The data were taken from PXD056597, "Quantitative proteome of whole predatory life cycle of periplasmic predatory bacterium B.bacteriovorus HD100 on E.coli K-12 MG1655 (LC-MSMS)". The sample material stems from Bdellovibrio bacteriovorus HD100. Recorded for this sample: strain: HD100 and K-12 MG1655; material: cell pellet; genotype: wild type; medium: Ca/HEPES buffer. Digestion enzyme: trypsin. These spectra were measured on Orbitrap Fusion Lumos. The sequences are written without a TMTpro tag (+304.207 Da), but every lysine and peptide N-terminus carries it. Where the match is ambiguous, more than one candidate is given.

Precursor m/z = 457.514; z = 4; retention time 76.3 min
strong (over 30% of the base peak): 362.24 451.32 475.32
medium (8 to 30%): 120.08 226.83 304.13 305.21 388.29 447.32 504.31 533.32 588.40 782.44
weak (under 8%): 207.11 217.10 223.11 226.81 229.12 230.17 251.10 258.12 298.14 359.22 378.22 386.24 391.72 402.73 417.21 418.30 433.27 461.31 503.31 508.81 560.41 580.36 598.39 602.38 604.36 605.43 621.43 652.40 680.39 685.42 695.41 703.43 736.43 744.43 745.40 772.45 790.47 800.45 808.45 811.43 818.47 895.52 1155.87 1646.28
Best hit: LDFMIVSHEK
Reliability: 99%
Modified residues: only the fixed ones | Elemental formula: C71[13C]14H137N15[15N]4O22S | Theoretical neutral mass: 1826.0257 Da | Share of listed intensity explained: 36% | Bonds covered: 8 of 9 | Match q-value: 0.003 | From protein: Protein translocase subunit SecD (secD, Q6MKZ2) | Location: 202-211 | Protein's organism: Bdellovibrio bacteriovorus | Precursor neutral mass: 1826.027 Da
Marked peaks: F immonium 120.08, cleaved tag 305.21, y3^2+ 359.22, y4^2+ 402.73, b1 418.30, y1 451.32, y6^2+ 508.81, b2 533.32, y2 580.36, a3 652.40, b3 680.39, b4 811.43